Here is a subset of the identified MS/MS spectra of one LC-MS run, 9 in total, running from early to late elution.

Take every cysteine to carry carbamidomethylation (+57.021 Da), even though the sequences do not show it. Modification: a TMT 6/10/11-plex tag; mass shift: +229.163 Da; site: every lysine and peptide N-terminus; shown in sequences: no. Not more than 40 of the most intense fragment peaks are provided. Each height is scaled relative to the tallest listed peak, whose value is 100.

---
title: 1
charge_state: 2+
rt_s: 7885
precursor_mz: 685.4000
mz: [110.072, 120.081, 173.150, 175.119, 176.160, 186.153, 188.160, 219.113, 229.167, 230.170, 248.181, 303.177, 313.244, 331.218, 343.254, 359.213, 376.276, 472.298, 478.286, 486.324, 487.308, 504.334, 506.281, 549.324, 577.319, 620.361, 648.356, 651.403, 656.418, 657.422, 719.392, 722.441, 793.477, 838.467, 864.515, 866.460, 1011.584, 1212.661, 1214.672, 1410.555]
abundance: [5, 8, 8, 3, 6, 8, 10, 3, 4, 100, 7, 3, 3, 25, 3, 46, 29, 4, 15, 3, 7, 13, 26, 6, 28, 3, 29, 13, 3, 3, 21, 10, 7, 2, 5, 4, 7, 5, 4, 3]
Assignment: EFAAAFQK
Estimated probability: 99%
PTMs: only the fixed ones; Precursor error: +3.4 ppm; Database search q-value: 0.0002; Precursor neutral mass: 1368.785 Da
Explained peaks:
  120.08 imm. F
  219.11 int. FA
  230.17 tag ion
  331.22 a1
  359.21 b1
  376.28 y1
  478.29 a2
  486.32 y2-H2O
  487.31 y2-NH3
  504.33 y2
  506.28 b2
  549.32 a3
  577.32 b3
  620.36 a4
  648.36 b4
  651.40 y3
  719.39 b5
  722.44 y4
  793.48 y5
  838.47 a6
  864.52 y6
  866.46 b6
  1011.58 y7

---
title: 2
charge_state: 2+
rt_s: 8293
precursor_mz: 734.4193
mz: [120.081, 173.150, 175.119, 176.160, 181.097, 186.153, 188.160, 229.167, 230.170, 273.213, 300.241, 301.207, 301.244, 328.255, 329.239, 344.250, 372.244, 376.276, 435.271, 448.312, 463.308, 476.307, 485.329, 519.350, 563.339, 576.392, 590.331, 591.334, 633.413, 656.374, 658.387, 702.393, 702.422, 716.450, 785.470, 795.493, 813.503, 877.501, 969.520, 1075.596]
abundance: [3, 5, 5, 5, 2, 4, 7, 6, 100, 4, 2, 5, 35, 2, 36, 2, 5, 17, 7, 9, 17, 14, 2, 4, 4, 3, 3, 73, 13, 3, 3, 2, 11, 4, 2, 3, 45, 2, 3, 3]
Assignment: VFDPM[Oxidation]GLSK
Estimated probability: 99%
PTMs: oxidation on M5; Precursor error: +2.2 ppm; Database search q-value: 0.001; Species: Emiliania huxleyi; Precursor neutral mass: 1466.824 Da
Explained peaks:
  120.08 imm. F
  230.17 tag ion
  301.24 a1
  329.24 b1
  376.28 y1
  448.31 a2
  463.31 y2
  476.31 b2
  563.34 a3
  576.39 y3
  591.33 b3
  633.41 y4
  702.42 p-CH4SO++
  716.45 y5-CH4SO
  813.50 y6-CH4SO
  877.50 y6
  1075.60 y8-CH4SO

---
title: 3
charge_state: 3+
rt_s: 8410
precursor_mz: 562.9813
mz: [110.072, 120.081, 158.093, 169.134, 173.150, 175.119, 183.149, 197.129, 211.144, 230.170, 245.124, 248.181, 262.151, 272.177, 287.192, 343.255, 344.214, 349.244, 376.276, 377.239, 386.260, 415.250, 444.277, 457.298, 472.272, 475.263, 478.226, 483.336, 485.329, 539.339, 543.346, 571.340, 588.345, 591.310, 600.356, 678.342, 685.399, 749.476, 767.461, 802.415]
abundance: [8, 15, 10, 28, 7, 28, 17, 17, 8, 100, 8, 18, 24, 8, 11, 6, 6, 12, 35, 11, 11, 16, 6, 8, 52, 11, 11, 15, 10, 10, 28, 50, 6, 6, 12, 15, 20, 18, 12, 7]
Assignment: GVVDSDSLPLNVSR
Estimated probability: 99%
PTMs: only the fixed ones; Precursor error: +4.1 ppm; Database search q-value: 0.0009; Species: Emiliania huxleyi; Precursor neutral mass: 1685.922 Da
Explained peaks:
  158.09 y1-NH3
  175.12 y1
  230.17 tag ion
  245.12 y2-NH3
  262.15 y2
  287.19 b1
  386.26 b2
  475.26 y4
  485.33 b3
  588.35 y5
  600.36 b4
  685.40 y6
  802.42 b6

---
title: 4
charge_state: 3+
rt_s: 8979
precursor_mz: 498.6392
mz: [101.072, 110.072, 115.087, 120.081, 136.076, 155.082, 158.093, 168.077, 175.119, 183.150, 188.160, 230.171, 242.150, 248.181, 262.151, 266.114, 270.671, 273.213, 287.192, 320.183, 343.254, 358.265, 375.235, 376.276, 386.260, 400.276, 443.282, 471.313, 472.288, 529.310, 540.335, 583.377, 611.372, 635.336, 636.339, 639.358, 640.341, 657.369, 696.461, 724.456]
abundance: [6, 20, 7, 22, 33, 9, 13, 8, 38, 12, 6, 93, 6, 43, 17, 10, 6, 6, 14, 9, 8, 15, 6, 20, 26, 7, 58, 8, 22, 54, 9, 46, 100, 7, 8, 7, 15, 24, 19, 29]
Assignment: GVGPALIQGPLSR
Estimated probability: 99%
PTMs: only the fixed ones; Precursor error: +2.0 ppm; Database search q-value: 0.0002; Precursor neutral mass: 1492.896 Da
Explained peaks:
  101.07 imm. Q
  155.08 int. GP
  158.09 y1-NH3
  175.12 y1
  230.17 tag ion
  242.15 int. IQ
  262.15 y2
  287.19 b1
  320.18 y6-H2O++
  358.27 a2
  375.24 y3
  386.26 b2
  443.28 b3
  472.29 y4
  529.31 y5
  540.34 b4
  583.38 a5
  611.37 b5
  639.36 y6-H2O
  640.34 y6-NH3
  657.37 y6
  696.46 a6
  724.46 b6

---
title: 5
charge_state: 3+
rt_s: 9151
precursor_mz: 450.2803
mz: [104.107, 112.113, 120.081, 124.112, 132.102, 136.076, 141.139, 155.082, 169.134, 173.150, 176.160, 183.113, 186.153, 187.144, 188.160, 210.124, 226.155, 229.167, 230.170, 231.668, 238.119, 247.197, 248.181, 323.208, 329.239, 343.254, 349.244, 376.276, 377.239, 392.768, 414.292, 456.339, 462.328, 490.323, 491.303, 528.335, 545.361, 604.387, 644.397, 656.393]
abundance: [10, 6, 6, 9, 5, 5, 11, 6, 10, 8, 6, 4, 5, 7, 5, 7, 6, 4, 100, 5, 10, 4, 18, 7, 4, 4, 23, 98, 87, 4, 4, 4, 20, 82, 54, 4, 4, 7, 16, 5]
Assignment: FIPGTLDK
Estimated probability: 99%
PTMs: only the fixed ones; Precursor error: +1.7 ppm; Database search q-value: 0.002; Species: Emiliania huxleyi; Precursor neutral mass: 1347.819 Da
Explained peaks:
  120.08 imm. F
  155.08 int. PG
  230.17 tag ion
  349.24 a1
  376.28 y1
  377.24 b1
  462.33 a2
  490.32 b2
  491.30 y2
  604.39 y3
  644.40 b4

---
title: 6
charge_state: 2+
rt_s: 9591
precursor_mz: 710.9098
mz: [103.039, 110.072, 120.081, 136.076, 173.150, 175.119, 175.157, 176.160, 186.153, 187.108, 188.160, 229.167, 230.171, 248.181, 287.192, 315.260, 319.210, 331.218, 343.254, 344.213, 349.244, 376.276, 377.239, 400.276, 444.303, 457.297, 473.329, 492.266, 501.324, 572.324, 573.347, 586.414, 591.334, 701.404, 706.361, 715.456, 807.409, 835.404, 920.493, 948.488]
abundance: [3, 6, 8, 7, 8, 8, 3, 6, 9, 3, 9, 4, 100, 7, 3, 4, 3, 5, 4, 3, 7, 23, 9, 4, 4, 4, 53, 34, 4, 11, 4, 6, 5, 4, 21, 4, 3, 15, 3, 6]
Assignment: FDVDELPK
Estimated probability: 99%
PTMs: only the fixed ones; Precursor error: +2.5 ppm; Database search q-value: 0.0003; Species: Emiliania huxleyi; Precursor neutral mass: 1419.805 Da
Explained peaks:
  120.08 imm. F
  230.17 tag ion
  349.24 a1
  376.28 y1
  377.24 b1
  473.33 y2
  492.27 b2
  586.41 y3
  591.33 b3
  706.36 b4
  715.46 y4
  807.41 a5
  835.40 b5
  920.49 a6
  948.49 b6

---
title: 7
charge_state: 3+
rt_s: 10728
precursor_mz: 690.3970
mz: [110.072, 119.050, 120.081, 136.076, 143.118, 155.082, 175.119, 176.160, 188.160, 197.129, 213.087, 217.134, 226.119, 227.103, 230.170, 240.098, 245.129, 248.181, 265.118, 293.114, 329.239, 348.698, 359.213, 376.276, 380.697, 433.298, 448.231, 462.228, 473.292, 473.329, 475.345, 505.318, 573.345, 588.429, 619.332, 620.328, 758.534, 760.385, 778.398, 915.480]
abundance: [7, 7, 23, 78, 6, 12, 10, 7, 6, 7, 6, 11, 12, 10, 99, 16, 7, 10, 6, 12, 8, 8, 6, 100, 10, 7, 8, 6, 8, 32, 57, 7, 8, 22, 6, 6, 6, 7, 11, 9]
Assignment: VSGM[Oxidation]GTYEQLGLIVK
Estimated probability: 99%
PTMs: oxidation on M4; Precursor error: +2.3 ppm; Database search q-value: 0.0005; Precursor neutral mass: 2068.169 Da
Explained peaks:
  136.08 imm. Y
  230.17 tag ion
  265.12 int. TY
  293.11 int. YE
  329.24 b1
  376.28 y1
  473.29 b3
  475.35 y2
  588.43 y3
  620.33 b4
  758.53 y5
  760.39 b6-H2O
  778.40 b6

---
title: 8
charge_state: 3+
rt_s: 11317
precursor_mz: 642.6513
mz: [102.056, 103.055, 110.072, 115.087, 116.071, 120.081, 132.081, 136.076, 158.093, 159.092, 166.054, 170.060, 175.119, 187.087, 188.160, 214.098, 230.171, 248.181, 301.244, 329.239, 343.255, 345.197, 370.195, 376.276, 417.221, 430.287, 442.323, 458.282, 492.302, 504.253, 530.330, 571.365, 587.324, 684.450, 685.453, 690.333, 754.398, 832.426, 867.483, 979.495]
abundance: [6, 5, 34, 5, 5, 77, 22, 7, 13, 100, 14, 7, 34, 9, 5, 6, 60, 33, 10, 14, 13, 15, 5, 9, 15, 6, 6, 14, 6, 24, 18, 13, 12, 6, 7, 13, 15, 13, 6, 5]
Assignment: DIESTGFAWWSGNAR
Estimated probability: 99%
PTMs: only the fixed ones; Precursor error: +2.6 ppm; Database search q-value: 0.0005; Species: Emiliania huxleyi; Precursor neutral mass: 1924.932 Da
Explained peaks:
  102.06 imm. E
  120.08 imm. F
  158.09 y1-NH3
  159.09 imm. W
  175.12 y1
  230.17 tag ion
  345.20 b1
  417.22 y4
  430.29 a2
  458.28 b2
  504.25 y5
  587.32 b3
  690.33 y6
  832.43 b6
  979.50 b7

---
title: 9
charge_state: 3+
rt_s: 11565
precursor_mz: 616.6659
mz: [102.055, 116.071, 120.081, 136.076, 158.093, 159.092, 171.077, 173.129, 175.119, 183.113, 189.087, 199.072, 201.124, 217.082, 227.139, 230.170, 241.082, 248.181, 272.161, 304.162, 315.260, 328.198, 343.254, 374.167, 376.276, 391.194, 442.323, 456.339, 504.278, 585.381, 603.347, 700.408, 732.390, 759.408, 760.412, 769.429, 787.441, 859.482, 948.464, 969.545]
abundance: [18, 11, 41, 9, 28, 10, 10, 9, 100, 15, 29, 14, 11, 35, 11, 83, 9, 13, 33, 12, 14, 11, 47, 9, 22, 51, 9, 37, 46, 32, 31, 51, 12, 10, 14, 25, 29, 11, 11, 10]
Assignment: LLEDSLSEEVLSER
Estimated probability: 99%
PTMs: only the fixed ones; Precursor error: +1.7 ppm; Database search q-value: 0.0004; Species: Emiliania huxleyi; Precursor neutral mass: 1846.976 Da
Explained peaks:
  102.06 imm. E
  158.09 y1-NH3
  173.13 int. SL-CO
  175.12 y1
  183.11 int. SL-H2O
  189.09 int. SE-CO
  199.07 int. SE-H2O
  201.12 int. SL
  217.08 int. SE
  230.17 tag ion
  304.16 y2
  315.26 a1
  343.25 b1
  374.17 y3-NH3
  391.19 y3
  456.34 b2
  504.28 y4
  585.38 b3
  603.35 y5
  700.41 b4
  732.39 y6
  769.43 b5-H2O
  787.44 b5
  948.46 y8
  969.55 b7-H2O

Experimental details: This one is from Emiliania huxleyi. The protein sample was treated with trypsin for digestion. For these measurements the instrument was Q Exactive HF and fragmentation was done by HCD.